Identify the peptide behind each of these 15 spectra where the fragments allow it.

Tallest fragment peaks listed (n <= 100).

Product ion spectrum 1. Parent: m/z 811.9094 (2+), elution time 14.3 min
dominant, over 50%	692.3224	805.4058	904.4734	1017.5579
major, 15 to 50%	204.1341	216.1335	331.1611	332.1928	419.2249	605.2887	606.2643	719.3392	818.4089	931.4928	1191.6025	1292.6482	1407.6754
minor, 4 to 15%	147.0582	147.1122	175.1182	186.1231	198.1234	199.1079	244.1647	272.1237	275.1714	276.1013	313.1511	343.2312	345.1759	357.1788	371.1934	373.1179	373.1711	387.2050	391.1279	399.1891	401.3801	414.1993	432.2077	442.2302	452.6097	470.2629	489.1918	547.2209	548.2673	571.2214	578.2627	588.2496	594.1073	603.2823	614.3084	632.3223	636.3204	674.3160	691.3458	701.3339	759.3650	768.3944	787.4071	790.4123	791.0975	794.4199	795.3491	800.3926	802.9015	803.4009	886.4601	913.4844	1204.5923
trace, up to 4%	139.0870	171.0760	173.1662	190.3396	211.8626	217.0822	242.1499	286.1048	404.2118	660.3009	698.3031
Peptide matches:
1. SKDTC[+71.0371]IVISGESGAGK - 90%
Annotated peaks: 147.11: y1, 186.12: y2-H2O, 198.12: b2-H2O, 199.11: b2-NH3, 204.13: y2, 216.13: b2, 217.08: int(DT), 275.17: y3, 276.10: int(TC[+71.0371]), 313.15: b3-H2O, 331.16: b3, 332.19: y4, 345.18: int(KDT), 373.12: int(DTC[+71.0371]-H2O), 387.21: int(C[+71.0371]IV), 391.13: int(DTC[+71.0371]), 404.21: a4, 414.20: b4-H2O, 419.22: y5, 432.21: b4, 548.27: y6, 588.25: b5-H2O, 605.29: y7, 674.32: y8-H2O, 691.35: a6, 692.32: y8, 701.33: b6-H2O, 719.34: b6, 768.39: y15^2, 790.41: a7, 800.39: b7-H2O, 802.90: precursor-H2O^2, 803.40: precursor-NH3^2, 805.41: y9, 818.41: b7, 886.46: y10-H2O, 904.47: y10, 913.48: b8-H2O, 931.49: b8, 1017.56: y11, 1191.60: y12, 1204.59: b11, 1292.65: y13, 1407.68: y14

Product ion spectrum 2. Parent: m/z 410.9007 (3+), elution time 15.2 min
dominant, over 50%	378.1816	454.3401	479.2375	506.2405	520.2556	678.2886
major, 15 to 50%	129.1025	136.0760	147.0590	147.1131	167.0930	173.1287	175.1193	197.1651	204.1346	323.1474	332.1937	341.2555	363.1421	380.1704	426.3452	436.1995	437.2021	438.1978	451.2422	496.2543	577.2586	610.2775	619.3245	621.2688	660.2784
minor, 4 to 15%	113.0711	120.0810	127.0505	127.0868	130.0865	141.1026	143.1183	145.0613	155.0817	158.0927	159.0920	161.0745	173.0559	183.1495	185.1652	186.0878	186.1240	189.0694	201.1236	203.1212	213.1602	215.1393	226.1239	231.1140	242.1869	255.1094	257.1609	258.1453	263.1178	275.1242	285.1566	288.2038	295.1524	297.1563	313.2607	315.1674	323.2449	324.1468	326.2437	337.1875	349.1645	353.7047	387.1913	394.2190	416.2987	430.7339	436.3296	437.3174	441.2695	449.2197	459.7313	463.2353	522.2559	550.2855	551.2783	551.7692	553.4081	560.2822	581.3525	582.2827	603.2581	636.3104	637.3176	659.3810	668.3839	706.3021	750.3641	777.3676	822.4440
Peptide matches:
1. KLVIVGDGAC[+71.0371]GK - 90%
Annotated peaks: 129.10: y1-H2O, 130.09: y1-NH3, 147.11: y1, 186.12: y2-H2O, 204.13: y2, 242.19: b2, 313.26: a3, 323.24: b3-H2O, 326.24: int(LVI), 341.26: b3, 378.18: y3, 426.35: a4, 436.33: b4-H2O, 437.32: b4-NH3, 449.22: y4, 454.34: b4, 506.24: y5, 553.41: b5, 603.26: y6-H2O, 621.27: y6, 660.28: y7-H2O, 678.29: y7

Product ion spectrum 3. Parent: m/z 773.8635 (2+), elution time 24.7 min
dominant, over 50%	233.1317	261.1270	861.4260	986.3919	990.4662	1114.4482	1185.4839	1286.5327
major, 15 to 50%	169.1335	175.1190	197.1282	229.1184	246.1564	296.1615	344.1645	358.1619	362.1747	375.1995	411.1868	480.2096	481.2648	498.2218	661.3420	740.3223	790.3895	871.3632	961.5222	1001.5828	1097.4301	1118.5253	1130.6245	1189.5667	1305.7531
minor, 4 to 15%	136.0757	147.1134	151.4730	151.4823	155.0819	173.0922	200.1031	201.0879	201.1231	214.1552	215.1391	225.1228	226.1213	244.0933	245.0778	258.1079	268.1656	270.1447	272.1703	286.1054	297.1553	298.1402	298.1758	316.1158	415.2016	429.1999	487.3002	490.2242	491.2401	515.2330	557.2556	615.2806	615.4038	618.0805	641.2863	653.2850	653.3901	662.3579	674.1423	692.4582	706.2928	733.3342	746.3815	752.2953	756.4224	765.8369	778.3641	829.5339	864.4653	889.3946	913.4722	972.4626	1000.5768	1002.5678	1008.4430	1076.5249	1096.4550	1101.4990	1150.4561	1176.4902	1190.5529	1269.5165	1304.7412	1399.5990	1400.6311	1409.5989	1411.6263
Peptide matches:
1. LDEAQEAEC[+71.0371]QALR - 90%
Annotated peaks: 175.12: y1, 201.12: a2, 229.12: b2, 316.12: int(DEA), 358.16: b3, 411.19: b4-H2O, 429.20: b4, 487.30: y4, 557.26: b5, 661.34: y5, 790.39: y6, 861.43: y7, 972.46: y8-H2O, 990.47: y8, 1101.50: y9-NH3, 1118.53: y9, 1189.57: y10

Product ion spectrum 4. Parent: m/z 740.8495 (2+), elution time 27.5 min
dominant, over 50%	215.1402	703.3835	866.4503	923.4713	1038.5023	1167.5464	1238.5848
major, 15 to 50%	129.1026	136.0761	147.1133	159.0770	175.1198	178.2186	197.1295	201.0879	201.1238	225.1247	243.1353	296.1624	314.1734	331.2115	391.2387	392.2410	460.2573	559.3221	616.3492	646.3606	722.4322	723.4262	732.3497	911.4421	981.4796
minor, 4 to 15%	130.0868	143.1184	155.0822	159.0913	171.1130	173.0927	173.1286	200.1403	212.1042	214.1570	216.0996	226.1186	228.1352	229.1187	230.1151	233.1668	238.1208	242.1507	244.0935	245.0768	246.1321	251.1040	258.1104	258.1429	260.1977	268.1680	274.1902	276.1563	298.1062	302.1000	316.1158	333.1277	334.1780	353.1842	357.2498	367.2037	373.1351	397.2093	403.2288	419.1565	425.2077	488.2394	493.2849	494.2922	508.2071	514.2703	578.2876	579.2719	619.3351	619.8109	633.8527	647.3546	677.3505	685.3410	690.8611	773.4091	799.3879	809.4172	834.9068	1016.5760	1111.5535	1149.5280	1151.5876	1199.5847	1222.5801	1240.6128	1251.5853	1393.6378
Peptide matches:
1. ELAEDGYSGVE[+57.0215]VR - 70%
2. something else - 30%
Annotated peaks: 136.08: imm. Y, 173.09: int(AE-CO), 175.12: y1, 201.09: int(AE), 215.14: a2, 225.12: b2-H2O, 243.14: b2, 251.10: int(YS), 274.19: y2, 296.16: b3-H2O, 298.11: int(AED-H2O), 302.10: int(EDG), 314.17: b3, 316.12: int(AED), 425.21: b4-H2O, 460.26: y3, 559.32: y4, 616.35: y5, 703.38: y6, 732.35: precursor-NH3^2, 866.45: y7, 923.47: y8, 1038.50: y9, 1149.53: y10-H2O, 1167.55: y10, 1238.58: y11

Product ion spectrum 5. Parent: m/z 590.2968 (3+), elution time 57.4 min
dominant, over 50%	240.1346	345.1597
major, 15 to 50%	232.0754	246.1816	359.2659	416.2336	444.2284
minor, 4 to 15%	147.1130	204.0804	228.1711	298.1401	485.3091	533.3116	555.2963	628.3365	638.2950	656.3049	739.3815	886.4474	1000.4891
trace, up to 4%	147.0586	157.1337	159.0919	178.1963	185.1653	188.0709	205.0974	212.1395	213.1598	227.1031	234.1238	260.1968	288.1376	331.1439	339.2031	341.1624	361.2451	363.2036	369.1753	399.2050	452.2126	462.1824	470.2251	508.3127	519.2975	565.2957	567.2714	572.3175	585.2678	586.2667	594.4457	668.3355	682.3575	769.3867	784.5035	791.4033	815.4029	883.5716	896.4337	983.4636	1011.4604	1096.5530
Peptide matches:
1. WTAPEAINFGC[+71.0371]FTIK - 40%
2. something else - 60%
Annotated peaks: 147.11: y1, 159.09: imm. W, 260.20: y2, 288.14: b2, 341.16: b3-H2O, 361.25: y3, 508.31: y4, 585.27: b5, 638.30: b6-H2O, 656.30: b6, 682.36: y5, 739.38: y6, 769.39: b7, 886.45: y7, 983.46: y8-NH3, 1000.49: y8, 1096.55: y9-NH3

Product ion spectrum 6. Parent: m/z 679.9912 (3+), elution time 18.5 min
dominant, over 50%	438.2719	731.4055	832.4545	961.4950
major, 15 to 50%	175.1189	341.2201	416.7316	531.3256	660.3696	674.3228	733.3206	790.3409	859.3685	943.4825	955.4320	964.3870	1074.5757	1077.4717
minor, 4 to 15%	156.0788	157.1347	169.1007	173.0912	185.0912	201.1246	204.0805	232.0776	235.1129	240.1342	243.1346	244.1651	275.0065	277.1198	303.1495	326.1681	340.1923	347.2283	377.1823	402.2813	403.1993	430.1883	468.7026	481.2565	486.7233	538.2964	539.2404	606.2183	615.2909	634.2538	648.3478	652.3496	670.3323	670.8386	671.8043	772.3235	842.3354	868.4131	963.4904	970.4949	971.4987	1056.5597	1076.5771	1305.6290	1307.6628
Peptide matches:
1. KMED[+57.0215]SVGC[+57.0215]LETAEEVKR - 25%
2. KME[+57.0215]DSVGC[+57.0215]LETAEEVKR - 20%
3. KM[+57.0215]EDSVGC[+57.0215]LETAEEVKR - 20%
4. [+57.0215]-KMEDSVGC[+57.0215]LETAEEVKR - 5%
5. something else - 30%
Same sequence; the site is what is uncertain.
Annotated peaks under the best match: 173.09: int(TA), 175.12: y1, 243.13: int(LE), 402.28: y3, 416.73: y7^2, 481.26: y8^2, 531.33: y4, 539.24: b9^2, 660.37: y5, 674.32: precursor-NH3^3, 731.41: y6, 832.45: y7, 859.37: b15-H2O^2, 943.48: y8-H2O, 955.43: y16^2, 961.50: y8, 964.39: b8, 1056.56: y9-H2O, 1074.58: y9, 1077.47: b9

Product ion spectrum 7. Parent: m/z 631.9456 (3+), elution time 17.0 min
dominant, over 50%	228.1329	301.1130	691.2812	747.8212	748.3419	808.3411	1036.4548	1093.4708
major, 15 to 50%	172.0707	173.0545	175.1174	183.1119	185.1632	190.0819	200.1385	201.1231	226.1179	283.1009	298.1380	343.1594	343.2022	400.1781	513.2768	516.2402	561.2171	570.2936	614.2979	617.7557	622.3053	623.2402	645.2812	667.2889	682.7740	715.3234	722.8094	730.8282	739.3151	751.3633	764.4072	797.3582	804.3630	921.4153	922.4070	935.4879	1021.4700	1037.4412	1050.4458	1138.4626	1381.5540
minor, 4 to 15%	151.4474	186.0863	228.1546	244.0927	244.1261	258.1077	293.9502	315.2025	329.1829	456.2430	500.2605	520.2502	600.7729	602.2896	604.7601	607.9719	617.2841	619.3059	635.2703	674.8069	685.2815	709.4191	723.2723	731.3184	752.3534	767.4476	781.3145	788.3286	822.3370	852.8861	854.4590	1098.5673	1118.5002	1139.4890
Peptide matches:
1. DGQVINETSQHHDD[+57.0215]LE - 30%
2. DGQVINETSQHHDDLE[+57.0215] - 25%
3. DGQVINETSQHH[+57.0215]DDLE - 10%
4. DGQVINETSQHHD[+57.0215]DLE - 5%
5. something else - 30%
Same sequence; the site is what is uncertain.
Annotated peaks under the best match: 173.05: b2, 283.10: b3-H2O, 301.11: b3, 400.18: b4, 456.24: int(VINE), 682.77: y11-NH3^2, 685.28: y5, 691.28: y11^2, 722.81: b13-NH3^2, 731.32: b13^2, 739.32: b7-NH3, 747.82: y12^2, 797.36: y13^2, 808.34: b14-H2O^2, 822.34: y6, 852.89: y14-NH3^2, 1037.44: y8, 1138.46: y9, 1381.55: y11

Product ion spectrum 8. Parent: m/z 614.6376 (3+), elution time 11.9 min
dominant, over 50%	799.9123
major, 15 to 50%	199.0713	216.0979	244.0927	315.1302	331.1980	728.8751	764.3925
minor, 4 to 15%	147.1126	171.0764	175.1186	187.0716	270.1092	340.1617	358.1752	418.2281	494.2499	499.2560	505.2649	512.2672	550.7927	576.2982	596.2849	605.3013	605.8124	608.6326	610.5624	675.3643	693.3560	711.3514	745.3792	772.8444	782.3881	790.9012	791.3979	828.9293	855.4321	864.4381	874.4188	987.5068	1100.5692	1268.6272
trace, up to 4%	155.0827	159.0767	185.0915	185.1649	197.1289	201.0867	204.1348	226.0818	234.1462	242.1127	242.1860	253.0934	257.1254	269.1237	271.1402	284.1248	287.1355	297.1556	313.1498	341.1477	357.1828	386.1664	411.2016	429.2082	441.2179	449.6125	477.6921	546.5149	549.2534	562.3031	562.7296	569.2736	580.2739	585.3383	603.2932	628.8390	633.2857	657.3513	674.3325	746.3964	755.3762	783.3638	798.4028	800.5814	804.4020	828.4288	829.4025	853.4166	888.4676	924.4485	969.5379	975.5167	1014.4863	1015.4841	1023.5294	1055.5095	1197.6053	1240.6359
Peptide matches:
1. [+57.0215]-GEAAAERPGEAAVASSPSK - 65%
2. GE[+57.0215]AAAERPGEAAVASSPSK - 20%
3. something else - 15%
Same sequence; the site is what is uncertain.
Annotated peaks under the best match: 147.11: y1, 155.08: int(PG), 159.08: int(AS), 185.09: int(SP), 187.07: int(GE), 201.09: int(EA), 216.10: a2, 226.08: b2-H2O, 234.15: y2, 244.09: b2, 284.12: int(PGE), 287.14: a3, 315.13: b3, 331.20: y3, 358.18: a4, 386.17: b4, 411.20: b8-H2O^2, 418.23: y4, 505.26: y5, 550.79: y12^2, 576.30: y6, 608.63: precursor-H2O^3, 628.84: y13^2, 657.35: y7-H2O, 675.36: y7, 693.36: y14^2, 728.88: y15^2, 746.40: y8, 755.38: y16-H2O^2, 764.39: y16^2, 790.90: y17-H2O^2, 791.40: y17-NH3^2, 799.91: y17^2, 855.43: y18-H2O^2, 864.44: y18^2, 1100.57: y12

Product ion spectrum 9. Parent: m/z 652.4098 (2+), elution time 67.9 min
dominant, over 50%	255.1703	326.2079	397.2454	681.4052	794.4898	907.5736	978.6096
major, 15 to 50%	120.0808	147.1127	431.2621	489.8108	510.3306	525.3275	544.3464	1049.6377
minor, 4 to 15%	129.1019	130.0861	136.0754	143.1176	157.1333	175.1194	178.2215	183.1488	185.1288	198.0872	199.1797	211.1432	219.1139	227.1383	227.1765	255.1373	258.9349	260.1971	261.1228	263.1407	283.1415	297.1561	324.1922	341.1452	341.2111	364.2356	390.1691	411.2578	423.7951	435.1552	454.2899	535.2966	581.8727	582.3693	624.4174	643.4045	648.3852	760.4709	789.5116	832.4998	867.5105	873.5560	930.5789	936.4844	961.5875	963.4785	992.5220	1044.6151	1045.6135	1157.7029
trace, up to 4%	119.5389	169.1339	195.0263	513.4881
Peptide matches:
1. [+27.9949]-ILAAILHLGNLK - 85%
2. something else - 15%
Annotated peaks: 129.10: y1-H2O, 130.09: y1-NH3, 147.11: y1, 157.13: int(LA-CO), 185.13: int(LA), 227.18: a2, 255.17: b2, 260.20: y2, 326.21: b3, 364.24: int(ILH), 397.25: b4, 431.26: y4, 454.29: y8^2, 489.81: y9^2, 510.33: b5, 525.33: y10^2, 544.35: y5, 581.87: y11^2, 643.40: precursor-H2O^2, 681.41: y6, 760.47: b7, 794.49: y7, 873.56: b8, 907.57: y8, 930.58: b9, 961.59: y9-NH3, 978.61: y9, 1044.62: b10, 1045.61: b10 iso1, 1157.70: b11

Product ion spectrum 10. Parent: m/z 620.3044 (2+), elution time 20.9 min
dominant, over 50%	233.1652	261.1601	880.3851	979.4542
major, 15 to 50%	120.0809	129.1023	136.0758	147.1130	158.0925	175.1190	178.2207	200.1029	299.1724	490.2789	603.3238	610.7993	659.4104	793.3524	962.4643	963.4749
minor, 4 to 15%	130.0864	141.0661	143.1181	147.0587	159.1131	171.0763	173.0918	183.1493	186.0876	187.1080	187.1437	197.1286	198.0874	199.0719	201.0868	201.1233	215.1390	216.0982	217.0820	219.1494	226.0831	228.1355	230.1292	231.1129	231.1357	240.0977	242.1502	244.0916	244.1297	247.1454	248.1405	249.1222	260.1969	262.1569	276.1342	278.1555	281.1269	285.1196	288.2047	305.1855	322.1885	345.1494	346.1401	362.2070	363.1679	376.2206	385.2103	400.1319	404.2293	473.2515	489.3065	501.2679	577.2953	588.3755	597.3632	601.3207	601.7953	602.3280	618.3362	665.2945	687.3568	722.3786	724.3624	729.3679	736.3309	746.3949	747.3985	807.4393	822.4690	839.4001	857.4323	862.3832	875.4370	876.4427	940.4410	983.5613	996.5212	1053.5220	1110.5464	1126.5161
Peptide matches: no peptide assigned

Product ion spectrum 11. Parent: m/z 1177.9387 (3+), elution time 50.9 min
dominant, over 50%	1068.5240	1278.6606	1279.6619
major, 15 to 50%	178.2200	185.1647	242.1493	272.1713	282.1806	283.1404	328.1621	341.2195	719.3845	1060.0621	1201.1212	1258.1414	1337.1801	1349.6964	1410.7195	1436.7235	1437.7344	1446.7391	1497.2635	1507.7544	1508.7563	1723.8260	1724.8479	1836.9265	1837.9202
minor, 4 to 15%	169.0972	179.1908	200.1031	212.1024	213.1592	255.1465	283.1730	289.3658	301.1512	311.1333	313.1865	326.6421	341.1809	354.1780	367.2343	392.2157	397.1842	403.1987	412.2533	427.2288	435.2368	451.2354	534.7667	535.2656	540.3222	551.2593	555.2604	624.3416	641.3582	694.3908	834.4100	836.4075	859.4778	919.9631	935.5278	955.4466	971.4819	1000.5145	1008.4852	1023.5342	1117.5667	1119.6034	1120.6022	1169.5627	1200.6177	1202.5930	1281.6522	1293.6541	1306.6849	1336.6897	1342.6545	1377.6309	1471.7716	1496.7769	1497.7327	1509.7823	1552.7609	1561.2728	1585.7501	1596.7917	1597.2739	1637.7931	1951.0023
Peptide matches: no reliable match

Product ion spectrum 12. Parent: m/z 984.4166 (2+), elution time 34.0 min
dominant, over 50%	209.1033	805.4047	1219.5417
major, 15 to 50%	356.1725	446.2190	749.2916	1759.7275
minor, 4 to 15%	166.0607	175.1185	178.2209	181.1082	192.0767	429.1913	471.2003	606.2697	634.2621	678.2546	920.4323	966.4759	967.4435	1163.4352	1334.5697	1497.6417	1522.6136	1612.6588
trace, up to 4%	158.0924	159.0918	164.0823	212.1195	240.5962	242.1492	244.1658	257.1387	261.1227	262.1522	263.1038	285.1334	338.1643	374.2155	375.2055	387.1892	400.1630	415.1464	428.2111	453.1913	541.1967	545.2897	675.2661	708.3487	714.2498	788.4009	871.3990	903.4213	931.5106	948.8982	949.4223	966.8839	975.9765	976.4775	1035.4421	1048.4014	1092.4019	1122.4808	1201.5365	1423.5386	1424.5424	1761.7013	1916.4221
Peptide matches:
1. AHFDYDPSDDPYVPC[+71.0371]R - 75%
2. something else - 25%
Annotated peaks: 158.09: y1-NH3, 175.12: y1, 181.11: a2, 209.10: b2, 257.14: int(HF-CO), 261.12: int(PY), 263.10: int(FD), 285.13: int(HF), 338.16: b3-H2O, 356.17: b3, 400.16: int(HFD), 415.15: int(DPSD), 428.21: y3-H2O, 429.19: y3-NH3, 446.22: y3, 453.19: b4-H2O, 471.20: b4, 541.20: int(FDYD), 545.29: y4, 606.27: a5, 634.26: b5, 675.27: int(PSDDPY), 708.35: y5, 749.29: b6, 805.40: y6, 920.43: y7, 948.90: y15^2, 1048.40: b9, 1122.48: y9, 1163.44: b10, 1201.54: y10-H2O, 1219.54: y10, 1334.57: y11, 1423.54: b12, 1424.54: b12 iso1, 1497.64: y12, 1522.61: b13, 1612.66: y13, 1759.73: y14

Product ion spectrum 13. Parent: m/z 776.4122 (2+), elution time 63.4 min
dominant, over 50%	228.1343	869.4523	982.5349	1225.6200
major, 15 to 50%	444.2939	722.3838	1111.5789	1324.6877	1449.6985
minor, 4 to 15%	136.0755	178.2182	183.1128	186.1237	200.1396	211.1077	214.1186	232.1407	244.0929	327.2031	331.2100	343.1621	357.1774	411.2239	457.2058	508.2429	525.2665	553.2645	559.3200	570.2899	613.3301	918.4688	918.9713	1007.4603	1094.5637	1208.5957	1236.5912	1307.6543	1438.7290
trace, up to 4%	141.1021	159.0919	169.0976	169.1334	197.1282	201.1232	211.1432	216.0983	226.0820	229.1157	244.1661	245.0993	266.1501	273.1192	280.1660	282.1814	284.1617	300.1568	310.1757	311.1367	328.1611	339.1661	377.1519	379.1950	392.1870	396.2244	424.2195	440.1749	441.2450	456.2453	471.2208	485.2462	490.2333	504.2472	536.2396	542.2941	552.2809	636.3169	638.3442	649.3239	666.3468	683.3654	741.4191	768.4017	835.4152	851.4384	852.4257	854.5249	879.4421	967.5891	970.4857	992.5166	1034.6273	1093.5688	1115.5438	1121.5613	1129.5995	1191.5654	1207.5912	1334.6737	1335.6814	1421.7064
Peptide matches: no peptide assigned

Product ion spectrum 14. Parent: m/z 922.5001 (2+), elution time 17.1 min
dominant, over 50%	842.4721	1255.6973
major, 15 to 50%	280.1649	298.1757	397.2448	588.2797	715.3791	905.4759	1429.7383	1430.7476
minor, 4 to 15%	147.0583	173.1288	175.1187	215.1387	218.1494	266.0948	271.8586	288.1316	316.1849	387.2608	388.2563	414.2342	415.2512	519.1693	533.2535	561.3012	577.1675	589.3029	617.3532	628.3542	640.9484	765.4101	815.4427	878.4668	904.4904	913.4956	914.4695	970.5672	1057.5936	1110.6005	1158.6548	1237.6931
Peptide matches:
1. LTTVC[+71.0371]PTSKPQTQGLAK - 90%
Annotated peaks: 215.14: b2, 218.15: y2, 298.18: b3-H2O, 316.18: b3, 387.26: a4, 388.26: y4, 397.24: b4-H2O, 414.23: int(PTSK), 415.25: b4, 589.30: b5, 617.35: y6, 628.35: y12^2, 715.38: y13^2, 815.44: y15^2, 842.47: y8, 913.50: precursor-H2O^2, 970.57: y9, 1057.59: y10, 1158.65: y11, 1237.69: y12-H2O, 1255.70: y12, 1429.74: y13, 1430.75: y13 iso1

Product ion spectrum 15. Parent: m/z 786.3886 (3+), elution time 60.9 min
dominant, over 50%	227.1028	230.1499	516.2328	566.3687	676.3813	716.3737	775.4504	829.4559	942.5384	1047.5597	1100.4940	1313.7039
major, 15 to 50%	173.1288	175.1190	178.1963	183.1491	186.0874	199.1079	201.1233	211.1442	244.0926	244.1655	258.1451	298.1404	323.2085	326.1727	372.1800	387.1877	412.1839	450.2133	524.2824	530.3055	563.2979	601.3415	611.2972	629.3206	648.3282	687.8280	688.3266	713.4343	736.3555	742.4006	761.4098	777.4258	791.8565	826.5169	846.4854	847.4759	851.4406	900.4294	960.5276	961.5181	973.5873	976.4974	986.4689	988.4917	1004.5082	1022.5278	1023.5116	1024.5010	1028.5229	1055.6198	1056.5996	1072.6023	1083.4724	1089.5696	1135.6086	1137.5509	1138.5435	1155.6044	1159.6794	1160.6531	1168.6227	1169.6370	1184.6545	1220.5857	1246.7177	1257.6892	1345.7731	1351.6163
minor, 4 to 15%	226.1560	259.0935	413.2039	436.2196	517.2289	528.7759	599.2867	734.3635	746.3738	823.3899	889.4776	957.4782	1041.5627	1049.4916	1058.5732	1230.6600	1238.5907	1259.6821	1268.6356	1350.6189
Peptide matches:
1. FPVFNMSYNPAENAVLLC[+71.0371]TR - 75%
2. something else - 25%
Annotated peaks: 175.12: y1, 298.14: int(PAE), 412.18: int(NPAE), 450.21: y3, 563.30: y4, 676.38: y5, 736.36: b6, 775.45: y6, 823.39: b7, 829.46: y7-NH3, 846.49: y7, 960.53: y8, 1083.47: b9-NH3, 1089.57: y9, 1100.49: b9

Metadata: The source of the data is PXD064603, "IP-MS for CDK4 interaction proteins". Biological source: Homo sapiens. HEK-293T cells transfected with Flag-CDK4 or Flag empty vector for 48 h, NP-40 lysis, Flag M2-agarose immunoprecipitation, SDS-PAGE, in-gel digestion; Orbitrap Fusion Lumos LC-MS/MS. Sample conditions: strain: HEK-293T; material: cells; genotype: Flag-CDK4 overexpression; treatment: anti-Flag immunoprecipitation; time: 48 h after transfection; extract: Flag M2-agarose pull-down, SDS-PAGE. Protease used: trypsin. Instrument = Orbitrap Fusion Lumos; fragmentation = HCD.